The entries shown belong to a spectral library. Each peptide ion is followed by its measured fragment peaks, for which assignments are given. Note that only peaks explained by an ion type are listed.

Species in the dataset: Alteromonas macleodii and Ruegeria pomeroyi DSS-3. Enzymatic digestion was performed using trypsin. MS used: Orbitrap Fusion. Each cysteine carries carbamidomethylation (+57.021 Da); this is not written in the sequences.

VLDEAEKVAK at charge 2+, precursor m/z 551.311
• 185.165; 100 = a2
• 201.123; 13 = y2-17
• 213.160; 25 = b2
• 218.150; 14 = y2
• 316.113; 13 = int DEA
• 317.218; 11 = y3
• 328.187; 12 = b3
• 428.250; 9 = int AEKV
• 445.157; 15 = int DEAE
• 445.235; 12 = y8^2+
• 445.314; 13 = y4
• 501.777; 19 = y9^2+
• 574.354; 9 = y5
• 645.396; 19 = y6
• 774.441; 18 = y7
• 889.461; 79 = y8
• 1002.547; 16 = y9
Assignment confidence: 0.99

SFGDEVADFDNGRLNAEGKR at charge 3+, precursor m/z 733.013
• 173.056; 6 = int GD
• 175.119; 26 = y1
• 207.113; 100 = a2
• 235.107; 20 = b2
• 245.076; 5 = int DE
• 292.129; 6 = b3
• 302.098; 8 = int GDE
• 320.124; 6 = int FGD
• 360.235; 10 = y3
• 407.155; 5 = b4
• 518.187; 3 = b5-18
• 536.200; 4 = b5
• 549.297; 4 = y10-17^2+
• 557.807; 31 = y10^2+
• 615.323; 5 = y11^2+
• 680.341; 3 = y12-17^2+
• 688.854; 30 = y12^2+
• 746.367; 16 = y13^2+
• 773.371; 5 = y14-17^2+
• 781.886; 45 = y14^2+
• 787.449; 3 = y7
• 831.422; 27 = y15^2+
• 886.938; 5 = y16-18^2+
• 887.436; 6 = y16-17^2+
• 895.942; 16 = y16^2+
• 953.456; 7 = y17^2+
• 953.958; 11 = y17^2+ 13C
• 972.961; 4 = y18-18^2+
• 973.456; 7 = y18-17^2+
• 981.966; 49 = y18^2+
Assignment confidence: 0.99

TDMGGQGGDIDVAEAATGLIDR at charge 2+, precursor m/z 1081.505
• 175.119; 51 = y1
• 186.087; 8 = int GQ
• 189.069; 6 = int MG
• 217.082; 20 = b2
• 243.109; 13 = int GGQ
• 290.146; 23 = y2
• 330.111; 4 = b3-18
• 348.122; 7 = b3
• 358.135; 6 = int QGGD
• 374.148; 13 = int MGGQ
• 387.132; 5 = b4-18
• 403.230; 23 = y3
• 405.143; 8 = b4
• 444.154; 7 = b5-18
• 462.164; 8 = b5
• 516.314; 8 = y4
• 572.213; 14 = b6-18
• 573.203; 6 = b6-17
• 573.335; 34 = y5
• 590.223; 17 = b6
• 629.232; 9 = b7-18
• 674.382; 37 = y6
• 745.420; 42 = y7
• 801.281; 7 = b9-18
• 802.263; 5 = b9-17
• 816.458; 54 = y8
• 819.290; 14 = b9
• 914.369; 6 = b10-18
• 927.491; 5 = y9-18
• 932.377; 5 = b10
• 945.500; 42 = y9
• 1016.537; 100 = y10
• 1047.395; 7 = b11
• 1115.604; 49 = y11
• 1230.631; 86 = y12
• 1343.714; 43 = y13
• 1458.744; 21 = y14
• 1515.765; 32 = y15
• 1572.787; 81 = y16
• 1757.870; 7 = y18
• 1814.890; 9 = y19
Assignment confidence: 0.99

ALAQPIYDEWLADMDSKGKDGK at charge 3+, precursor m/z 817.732
• 157.133; 81 = a2
• 159.091; 11 = immonium W
• 183.149; 40 = int PI-28
• 185.128; 100 = b2
• 200.103; 37 = int AQ
• 204.134; 18 = y2
• 211.144; 31 = int PI
• 256.165; 31 = b3
• 279.097; 6 = int YD
• 313.186; 8 = int LAQ
• 319.161; 14 = y3
• 374.206; 9 = int PIY
• 384.224; 10 = b4
• 408.139; 12 = int YDE
• 431.153; 7 = int DEW
• 489.234; 23 = int PIYD
• 504.277; 19 = y5
• 594.217; 5 = int YDEW
• 618.276; 17 = int PIYDE
• 632.375; 5 = y6
• 719.404; 24 = y7
• 725.857; 5 = y13^2+
• 804.355; 15 = int PIYDEW
• 834.431; 9 = y8
• 847.889; 6 = y15^2+
• 929.419; 18 = y16^2+
• 965.472; 17 = y9
• 1025.480; 8 = y18-18^2+
• 1034.489; 43 = y18^2+
• 1034.988; 61 = y18^2+ 13C
• 1080.496; 19 = y10
• 1090.007; 8 = y19-17^2+
• 1133.528; 6 = y11-18
• 1134.533; 6 = y11-18 13C
• 1151.536; 36 = y11
• 1264.619; 24 = y12
• 1450.696; 15 = y13
• 1579.743; 7 = y14
• 1694.763; 6 = y15
• 1857.830; 7 = y16
Assignment confidence: 0.99

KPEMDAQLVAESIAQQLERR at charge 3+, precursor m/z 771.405
• 169.097; 16 = b3-18^2+
• 175.119; 44 = y1
• 209.128; 11 = b2-17
• 226.154; 21 = b2
• 288.119; 29 = int AES
• 331.220; 13 = y2
• 337.186; 16 = b3-18
• 355.197; 10 = b3
• 473.170; 10 = int PEMD
• 550.811; 10 = y9^2+
• 650.849; 10 = y11^2+
• 700.387; 12 = y12^2+
• 728.706; 28 = y19^3+
• 765.405; 26 = prec-18^3+
• 765.734; 50 = prec-17^3+
• 820.959; 11 = y14^2+
• 856.474; 54 = y15^2+
• 913.988; 30 = y16^2+
• 914.489; 40 = y16^2+ 13C
• 979.503; 37 = y17^2+
• 980.013; 54 = y17^2+ 13C
• 1044.034; 48 = y18^2+
• 1092.557; 100 = y19^2+
Assignment confidence: 0.99